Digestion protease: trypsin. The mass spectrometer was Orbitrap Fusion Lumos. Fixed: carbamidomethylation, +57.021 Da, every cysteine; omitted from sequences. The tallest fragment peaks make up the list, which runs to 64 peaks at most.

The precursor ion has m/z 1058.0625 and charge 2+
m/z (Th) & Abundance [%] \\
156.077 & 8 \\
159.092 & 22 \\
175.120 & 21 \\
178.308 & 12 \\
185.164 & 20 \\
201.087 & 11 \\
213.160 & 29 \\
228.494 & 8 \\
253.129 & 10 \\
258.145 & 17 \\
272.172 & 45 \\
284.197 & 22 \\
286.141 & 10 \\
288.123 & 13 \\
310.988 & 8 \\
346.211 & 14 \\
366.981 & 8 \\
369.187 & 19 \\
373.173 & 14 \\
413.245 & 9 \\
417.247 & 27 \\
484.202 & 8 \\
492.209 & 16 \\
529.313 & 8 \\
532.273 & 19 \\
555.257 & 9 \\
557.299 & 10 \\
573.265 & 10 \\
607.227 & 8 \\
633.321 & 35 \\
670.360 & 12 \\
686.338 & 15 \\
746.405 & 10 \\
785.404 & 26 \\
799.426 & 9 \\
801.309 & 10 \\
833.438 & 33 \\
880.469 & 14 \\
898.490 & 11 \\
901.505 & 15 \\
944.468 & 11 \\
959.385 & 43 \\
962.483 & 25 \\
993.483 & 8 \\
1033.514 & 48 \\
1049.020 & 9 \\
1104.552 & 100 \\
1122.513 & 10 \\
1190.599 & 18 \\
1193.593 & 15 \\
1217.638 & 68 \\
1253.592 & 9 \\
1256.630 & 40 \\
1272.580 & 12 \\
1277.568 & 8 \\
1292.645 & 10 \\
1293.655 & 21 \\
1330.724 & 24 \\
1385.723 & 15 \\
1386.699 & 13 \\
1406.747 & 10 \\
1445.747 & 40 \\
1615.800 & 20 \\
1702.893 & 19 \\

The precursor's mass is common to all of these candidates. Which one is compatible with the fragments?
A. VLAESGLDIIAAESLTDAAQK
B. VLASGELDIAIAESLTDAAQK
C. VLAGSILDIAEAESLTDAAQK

Result: A, VLAESGLDIIAAESLTDAAQK.

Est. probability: 0.90
Annotated peaks: 185.16 (a2); 201.09 (internal AE); 213.16 (b2); 258.15 (y2-NH3); 284.20 (b3); 286.14 (internal GLD); 346.21 (y3); 373.17 (internal SGLD); 413.25 (b4); 417.25 (y4); 532.27 (y5); 557.30 (b6); 633.32 (y6); 746.41 (y7); 785.40 (b8); 799.43 (y16-H2O++); 833.44 (y8); 880.47 (b9-H2O); 898.49 (b9); 944.47 (y9-H2O); 962.48 (y9); 1033.51 (y10); 1104.55 (y11); 1217.64 (y12); 1330.72 (y13); 1445.75 (y14); 1702.89 (y17)